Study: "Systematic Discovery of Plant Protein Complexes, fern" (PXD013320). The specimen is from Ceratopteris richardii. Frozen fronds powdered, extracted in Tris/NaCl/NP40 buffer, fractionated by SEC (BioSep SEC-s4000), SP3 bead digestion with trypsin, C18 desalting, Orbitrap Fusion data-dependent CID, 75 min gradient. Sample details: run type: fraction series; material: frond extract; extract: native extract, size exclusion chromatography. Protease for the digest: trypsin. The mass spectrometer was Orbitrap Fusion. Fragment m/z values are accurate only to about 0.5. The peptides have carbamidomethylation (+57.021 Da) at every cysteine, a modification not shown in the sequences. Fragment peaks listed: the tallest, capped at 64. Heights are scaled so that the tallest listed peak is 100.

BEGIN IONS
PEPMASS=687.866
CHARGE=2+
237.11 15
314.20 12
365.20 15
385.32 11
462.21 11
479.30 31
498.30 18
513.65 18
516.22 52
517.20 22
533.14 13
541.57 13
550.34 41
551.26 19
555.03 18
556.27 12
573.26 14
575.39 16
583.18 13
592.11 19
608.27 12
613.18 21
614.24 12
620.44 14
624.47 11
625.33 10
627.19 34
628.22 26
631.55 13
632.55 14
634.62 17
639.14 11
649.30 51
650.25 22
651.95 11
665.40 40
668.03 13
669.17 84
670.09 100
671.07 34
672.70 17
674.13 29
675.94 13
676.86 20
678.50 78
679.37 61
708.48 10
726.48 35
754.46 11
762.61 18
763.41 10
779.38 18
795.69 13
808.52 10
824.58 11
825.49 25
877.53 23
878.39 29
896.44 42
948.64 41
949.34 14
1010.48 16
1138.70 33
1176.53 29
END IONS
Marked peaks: y1 (237.11) | y2 (365.20) | y3 (479.30) | y4 (550.34) | y5 (649.30) | y7 (877.53) | y8 (948.64) | y10 (1176.53) | b3 (314.20) | b5 (498.30) | b7 (726.48) | b8 (825.49) | b9 (896.44) | b10 (1010.48) | b11 (1138.70) | y3-NH3 (462.21) | b7-H2O (708.48) | y4 M+1 (551.26) | y5 M+1 (650.25)
Call: VVDLADIVANKW[Dioxidation] [probable]
PTMs: dioxidation on W12; Explained intensity: 32%; Bond coverage: 9 of 11; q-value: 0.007; Measured neutral mass: 1373.717 Da; Order not fixed by the main ion series: D6-I7